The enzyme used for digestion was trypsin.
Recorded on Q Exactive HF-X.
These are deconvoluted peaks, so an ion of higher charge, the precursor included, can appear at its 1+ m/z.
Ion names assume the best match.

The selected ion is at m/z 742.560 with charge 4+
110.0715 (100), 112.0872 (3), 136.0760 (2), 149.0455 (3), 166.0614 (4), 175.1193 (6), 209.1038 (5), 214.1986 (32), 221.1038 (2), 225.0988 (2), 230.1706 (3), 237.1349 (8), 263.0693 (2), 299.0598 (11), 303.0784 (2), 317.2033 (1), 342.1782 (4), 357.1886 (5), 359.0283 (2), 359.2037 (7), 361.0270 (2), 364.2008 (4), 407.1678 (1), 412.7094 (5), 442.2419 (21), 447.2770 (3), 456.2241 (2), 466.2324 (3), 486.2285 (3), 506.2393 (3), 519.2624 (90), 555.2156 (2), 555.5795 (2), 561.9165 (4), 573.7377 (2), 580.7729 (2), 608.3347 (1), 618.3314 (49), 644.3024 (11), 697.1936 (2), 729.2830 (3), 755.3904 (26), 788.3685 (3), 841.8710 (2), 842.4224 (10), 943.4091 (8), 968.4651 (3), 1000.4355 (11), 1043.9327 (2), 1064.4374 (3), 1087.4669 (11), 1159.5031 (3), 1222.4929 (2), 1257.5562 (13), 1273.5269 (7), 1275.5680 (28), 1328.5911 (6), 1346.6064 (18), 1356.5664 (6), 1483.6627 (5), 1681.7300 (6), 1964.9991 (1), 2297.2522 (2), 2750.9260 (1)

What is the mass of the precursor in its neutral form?
Taking the proton mass 1.00728 off the m/z and then multiplying by 4 gives 2966.211 Da.

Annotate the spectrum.
175.1193	y1 +R
359.2037	y3 +PS
506.2393	y4 +M[+15.9949]
1064.4374	y10
1222.4929	y12 +AS
317.2033	b1 +[+229.1629]-S
519.2624	b3 +SD
618.3314	b4 +V
755.3904	b5 +H
842.4224	b6 +S
580.7729	b10^2+
1275.5680	b11 +D
1346.6064	b12 +A
1483.6627	b13 +H
342.1782	y3-NH3
442.2419	y4-CH4SO
644.3024	y6-CH4SO
943.4091	y9-CH4SO
1000.4355	y10-CH4SO
1087.4669	y11-CH4SO
1273.5269	y13-CH4SO
412.7094	b6-H2O^2+
456.2241	b7-H2O^2+
968.4651	b8-H2O
1257.5562	b11-H2O
1328.5911	b12-H2O
1681.7300	b15-CH4SO
209.1038	internal AH
225.0988	internal HS
237.1349	internal VH
263.0693	internal M[+15.9949]D
110.0715	imm. H
112.0872	imm. R-NH3
230.1706	whole tag

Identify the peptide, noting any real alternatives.
[+229.1629]-SSDVHSSGSSDAHM[+15.9949]DASGPSDSDM[+15.9949]PSR - 0.99